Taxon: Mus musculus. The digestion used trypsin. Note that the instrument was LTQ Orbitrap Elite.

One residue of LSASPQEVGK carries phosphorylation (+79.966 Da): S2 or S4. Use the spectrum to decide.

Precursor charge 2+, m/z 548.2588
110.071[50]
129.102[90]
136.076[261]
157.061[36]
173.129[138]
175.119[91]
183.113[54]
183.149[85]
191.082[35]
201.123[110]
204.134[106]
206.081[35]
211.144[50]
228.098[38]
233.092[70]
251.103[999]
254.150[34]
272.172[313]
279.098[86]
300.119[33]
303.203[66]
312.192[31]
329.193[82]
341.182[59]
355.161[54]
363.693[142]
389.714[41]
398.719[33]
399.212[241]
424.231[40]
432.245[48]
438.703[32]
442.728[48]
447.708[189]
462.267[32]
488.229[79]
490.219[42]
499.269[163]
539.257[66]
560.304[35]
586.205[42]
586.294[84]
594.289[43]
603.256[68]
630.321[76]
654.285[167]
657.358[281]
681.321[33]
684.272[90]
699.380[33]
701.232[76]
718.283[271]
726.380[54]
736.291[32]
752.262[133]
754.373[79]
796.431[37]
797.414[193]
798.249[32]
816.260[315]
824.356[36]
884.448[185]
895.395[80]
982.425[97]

It sits on S4: LSAS[Phospho]PQEVGK. The ion evidence from b2 at 201.123, y7 at 824.356 and y8 at 895.395 matches a modified S4 and not a modification on S2.

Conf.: 99%
Fragment annotation: 204.134 (y2) | 303.203 (y3) | 432.245 (y4) | 560.304 (y5) | 657.358 (y6) | 824.356 (y7) | 895.395 (y8) | 982.425 (y9) | 201.123 (b2) | 129.102 (y1-H2O) | 726.380 (y7-H3PO4) | 363.693 (y7-H3PO4(2+)) | 797.414 (y8-H3PO4) | 399.212 (y8-H3PO4(2+)) | 884.448 (y9-H3PO4) | 442.728 (y9-H3PO4(2+)) | 183.113 (b2-H2O) | 254.150 (b3-H2O) | 341.182 (b4-H3PO4) | 173.129 (a2) | 499.269 (precursor-H3PO4(2+)) | 539.257 (precursor-H2O(2+)) | 355.161 (PQE internal)